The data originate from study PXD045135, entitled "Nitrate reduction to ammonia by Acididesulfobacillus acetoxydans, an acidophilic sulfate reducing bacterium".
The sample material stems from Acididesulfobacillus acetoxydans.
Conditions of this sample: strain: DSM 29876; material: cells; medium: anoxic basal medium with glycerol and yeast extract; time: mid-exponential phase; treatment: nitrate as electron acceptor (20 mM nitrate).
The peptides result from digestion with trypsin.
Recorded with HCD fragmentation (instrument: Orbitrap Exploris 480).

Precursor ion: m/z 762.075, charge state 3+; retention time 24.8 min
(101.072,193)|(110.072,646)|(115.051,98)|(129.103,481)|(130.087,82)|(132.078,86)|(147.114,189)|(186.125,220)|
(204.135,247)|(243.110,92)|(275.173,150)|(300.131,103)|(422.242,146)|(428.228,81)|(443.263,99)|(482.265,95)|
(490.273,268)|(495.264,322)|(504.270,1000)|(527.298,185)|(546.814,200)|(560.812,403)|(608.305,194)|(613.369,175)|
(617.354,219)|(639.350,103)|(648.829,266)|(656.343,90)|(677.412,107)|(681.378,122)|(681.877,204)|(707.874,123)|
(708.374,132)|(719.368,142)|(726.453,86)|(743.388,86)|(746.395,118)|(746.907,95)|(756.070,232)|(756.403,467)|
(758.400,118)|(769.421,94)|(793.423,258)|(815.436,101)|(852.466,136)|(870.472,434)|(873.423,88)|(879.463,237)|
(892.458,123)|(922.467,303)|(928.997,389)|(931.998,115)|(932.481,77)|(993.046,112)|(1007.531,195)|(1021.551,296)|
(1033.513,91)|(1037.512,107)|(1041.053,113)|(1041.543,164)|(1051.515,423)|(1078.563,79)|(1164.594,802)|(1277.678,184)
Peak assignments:
147.114	y1
204.135	y2
275.173	y3
422.242	y4
608.305	y6
793.423	y8
922.467	y9
1051.515	y10
1164.594	y11
1277.678	y12
639.350	y12²⁺
707.874	y13²⁺
758.400	y14²⁺
879.463	y16²⁺
928.997	y17²⁺
993.046	y18²⁺
1021.551	y19²⁺
115.051	b2
243.110	b3
300.131	b4
428.228	b5
527.298	b6
656.343	b7
769.421	b8
870.472	b9
1007.531	b10
504.270	b10²⁺
560.812	b11²⁺
617.354	b12²⁺
681.877	b13²⁺
746.395	b14²⁺
129.103	y1-H2O
130.087	y1-NH3
186.125	y2-H2O
852.466	b9-H2O
495.264	b10-H2O²⁺
756.070	parent-H2O³⁺
756.403	parent-NH3³⁺
101.072	Imm-Q
110.072	Imm-H
708.374	y13²⁺ isotope
Assignment: GGQGKVEITHILEEGKGEFAGK, probability 0.99
Mods: none | Molecular formula: C100H162N28O33 | Calculated monoisotopic mass: 2283.1859 Da | Backbone bonds with an ion: 18 of 21 | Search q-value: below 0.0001 | Protein: Cupin 2 conserved barrel domain protein (DEACI_2467, A0A8S0W3L0) | Species: Acididesulfobacillus acetoxydans | Precursor neutral mass: 2283.203 Da | Stretches of unproven order: G15-K16, G17-E18